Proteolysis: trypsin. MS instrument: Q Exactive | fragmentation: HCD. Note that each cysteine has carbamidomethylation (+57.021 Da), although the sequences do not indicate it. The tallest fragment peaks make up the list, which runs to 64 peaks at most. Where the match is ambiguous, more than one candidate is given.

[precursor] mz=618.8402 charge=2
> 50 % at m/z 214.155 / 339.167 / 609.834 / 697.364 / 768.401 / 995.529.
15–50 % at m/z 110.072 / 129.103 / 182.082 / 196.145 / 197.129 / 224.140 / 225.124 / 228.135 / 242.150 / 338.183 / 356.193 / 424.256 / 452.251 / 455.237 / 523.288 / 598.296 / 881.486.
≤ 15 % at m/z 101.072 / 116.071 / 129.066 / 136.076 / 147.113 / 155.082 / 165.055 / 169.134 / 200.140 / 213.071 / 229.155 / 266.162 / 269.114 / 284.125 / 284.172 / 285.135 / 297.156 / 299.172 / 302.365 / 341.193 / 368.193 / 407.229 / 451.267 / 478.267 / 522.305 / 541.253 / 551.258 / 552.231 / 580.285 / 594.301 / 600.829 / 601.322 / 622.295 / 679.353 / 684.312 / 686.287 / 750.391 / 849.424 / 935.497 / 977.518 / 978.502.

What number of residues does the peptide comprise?
Number of residues: 11.

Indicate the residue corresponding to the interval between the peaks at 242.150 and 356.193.
A difference of 114.043 is observed; it matches asparagine (N), residue mass 114.043.

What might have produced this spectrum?
QINLAVE[Methyl]NGHK (0.90)

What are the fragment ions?
101.072  a1
110.072  Imm-H
129.103  y1-H2O
147.113  y1
200.140  IN-CO internal
214.155  a2
224.140  b2-H2O
225.124  b2-NH3
228.135  IN internal
242.150  b2
266.162  y2-H2O
284.172  y2
299.172  NLA internal
338.183  b3-H2O
339.167  b3-NH3
341.193  y3
356.193  b3
451.267  b4-H2O
452.251  b4-NH3
455.237  y4
522.305  b5-H2O
523.288  b5-NH3
580.285  y5-H2O
598.296  y5
609.834  precursor-H2O++
679.353  y6-H2O
697.364  y6
750.391  y7-H2O
768.401  y7
881.486  y8
935.497  b9-H2O
977.518  y9-H2O
978.502  y9-NH3
995.529  y9

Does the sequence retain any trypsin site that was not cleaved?
No missed cleavages.

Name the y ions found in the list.
y1, y2, y3, y4, y5, y6, y7, y8 and y9.